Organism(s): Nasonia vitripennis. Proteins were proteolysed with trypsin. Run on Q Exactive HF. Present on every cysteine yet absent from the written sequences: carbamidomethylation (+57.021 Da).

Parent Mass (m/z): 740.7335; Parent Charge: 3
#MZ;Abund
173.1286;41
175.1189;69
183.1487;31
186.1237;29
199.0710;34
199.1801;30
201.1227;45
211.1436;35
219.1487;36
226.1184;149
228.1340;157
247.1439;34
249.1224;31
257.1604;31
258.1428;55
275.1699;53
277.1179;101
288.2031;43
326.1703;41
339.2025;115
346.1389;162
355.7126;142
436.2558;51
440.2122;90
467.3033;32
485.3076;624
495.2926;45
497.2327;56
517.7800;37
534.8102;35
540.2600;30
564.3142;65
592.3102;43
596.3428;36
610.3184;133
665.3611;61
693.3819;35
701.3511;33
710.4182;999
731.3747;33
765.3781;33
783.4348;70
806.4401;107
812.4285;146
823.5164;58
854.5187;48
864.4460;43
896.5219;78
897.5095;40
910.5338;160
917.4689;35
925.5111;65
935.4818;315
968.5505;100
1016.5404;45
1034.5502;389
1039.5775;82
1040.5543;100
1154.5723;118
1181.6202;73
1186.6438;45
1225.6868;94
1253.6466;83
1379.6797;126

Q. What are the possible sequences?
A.
  LGPGGLDPVEVFESLPQPLQK, very high

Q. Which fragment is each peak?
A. 173.13: internal SL-CO, 183.15: internal LP-CO, 201.12: internal SL, 211.14: internal LP, 219.15: internal VF-CO, 226.12: internal PQ, 247.14: internal VF, 249.12: internal FE-CO, 257.16: y2-H2O, 258.14: y2-NH3, 275.17: y2, 277.12: internal FE, 326.17: internal LDP, 339.20: internal LPQ, 355.71: y6^2, 436.26: internal LPQP, 440.21: internal PGGLD, 485.31: y4, 495.29: b6, 564.31: internal PQPLQ, 592.31: b7-H2O, 596.34: y5-NH3, 610.32: b7, 701.35: internal PVEVFE, 710.42: y6, 806.44: b9, 910.53: y8, 917.47: b10-H2O, 935.48: b10, 1016.54: b11-H2O, 1034.55: b11, 1039.58: y9, 1181.62: b12, 1186.64: y10, 1379.68: b14-H2O
Likely co-fragmented peptide: INVNDIFYDLVR, charge 2, m/z 740.89; its peaks: 175.12: y1, 228.13: b2, 665.36: y5, 812.43: y6, 925.51: y7, 1253.65: y10